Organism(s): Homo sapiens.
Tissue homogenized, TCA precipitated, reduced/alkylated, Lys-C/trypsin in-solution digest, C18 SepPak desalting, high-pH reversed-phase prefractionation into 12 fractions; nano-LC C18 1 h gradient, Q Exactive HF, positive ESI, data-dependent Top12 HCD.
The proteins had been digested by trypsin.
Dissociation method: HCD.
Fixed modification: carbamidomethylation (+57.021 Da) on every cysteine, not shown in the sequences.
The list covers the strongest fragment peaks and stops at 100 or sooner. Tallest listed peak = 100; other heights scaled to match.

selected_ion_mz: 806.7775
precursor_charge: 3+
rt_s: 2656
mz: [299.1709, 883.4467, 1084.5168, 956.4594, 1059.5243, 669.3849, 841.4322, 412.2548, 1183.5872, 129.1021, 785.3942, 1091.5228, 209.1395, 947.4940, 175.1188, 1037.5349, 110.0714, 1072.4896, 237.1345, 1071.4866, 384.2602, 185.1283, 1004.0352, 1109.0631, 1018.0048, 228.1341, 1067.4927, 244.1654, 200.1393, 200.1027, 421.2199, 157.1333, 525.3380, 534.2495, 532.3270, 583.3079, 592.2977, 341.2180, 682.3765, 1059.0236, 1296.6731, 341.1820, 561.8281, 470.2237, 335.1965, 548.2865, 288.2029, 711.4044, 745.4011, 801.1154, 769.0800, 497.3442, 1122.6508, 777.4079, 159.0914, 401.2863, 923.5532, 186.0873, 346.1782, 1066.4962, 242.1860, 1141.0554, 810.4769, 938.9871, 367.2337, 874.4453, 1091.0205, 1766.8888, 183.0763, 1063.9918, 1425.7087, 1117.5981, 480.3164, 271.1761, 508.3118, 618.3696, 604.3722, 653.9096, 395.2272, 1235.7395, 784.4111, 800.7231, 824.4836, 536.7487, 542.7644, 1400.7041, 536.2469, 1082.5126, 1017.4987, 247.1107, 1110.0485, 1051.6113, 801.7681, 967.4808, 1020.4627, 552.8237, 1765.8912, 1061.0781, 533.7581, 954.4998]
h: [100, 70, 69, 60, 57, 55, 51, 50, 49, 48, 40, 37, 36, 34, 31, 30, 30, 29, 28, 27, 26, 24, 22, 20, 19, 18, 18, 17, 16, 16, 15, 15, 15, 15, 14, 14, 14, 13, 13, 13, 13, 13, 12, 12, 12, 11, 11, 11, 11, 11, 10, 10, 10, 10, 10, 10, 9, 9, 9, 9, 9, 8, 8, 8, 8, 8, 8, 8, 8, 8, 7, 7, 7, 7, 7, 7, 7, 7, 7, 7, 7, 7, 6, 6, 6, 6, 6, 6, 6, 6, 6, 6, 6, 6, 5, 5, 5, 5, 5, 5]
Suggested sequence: IANLLKPDKEIVQDGDHMIIR, confident
PTMs: none; Formula: C106H180N30O32S; Calculated monoisotopic mass: 2417.3101 Da; Bonds covered: 19 of 20; Protein match: Retinol-binding protein 1 (RBP1, P09455); Organism: Homo sapiens; Neutral mass: 2417.311 Da; Residues whose order the peaks leave open: P7-D8
Assigned peaks: 299.1709: b3, 883.4467: y15^2, 1084.5168: y9, 956.4594: y8, 669.3849: y5, 841.4322: y7, 412.2548: b4, 1183.5872: y10, 947.4940: y16^2, 175.1188: y1, 110.0714: immonium H, 384.2602: y3-17, 185.1283: b2, 1004.0352: y17^2, 228.1341: internal-NL, 1067.4927: y9-17, 200.1393: internal-NL-28, 421.2199: y7^2, 157.1333: a2, 525.3380: b5, 534.2495: y9-17^2, 532.3270: y4, 583.3079: internal-PDKEI, 592.2977: y10^2, 341.2180: internal-NLL, 682.3765: internal-PDKEIV, 1296.6731: y11, 341.1820: internal-KPD, 561.8281: b10^2, 470.2237: y8-17^2, 335.1965: y5^2, 288.2029: y2, 745.4011: y19^3, 769.0800: y20^3, 497.3442: a5, 1122.6508: b10, 777.4079: y13^2, 401.2863: y3, 186.0873: internal-AN, 242.1860: internal-LK, 938.9871: y16-17^2, 367.2337: b7-17^2, 874.4453: y15-18^2, 1766.8888: y15 isotope, 1425.7087: y12, 1117.5981: y19^2, 271.1761: a3, 508.3118: b5-17, 618.3696: b11^2, 395.2272: b4-17, 1235.7395: b11, 784.4111: y6, 542.7644: y9^2, 552.8237: b10-18^2, 1765.8912: y15, 533.7581: y9-18^2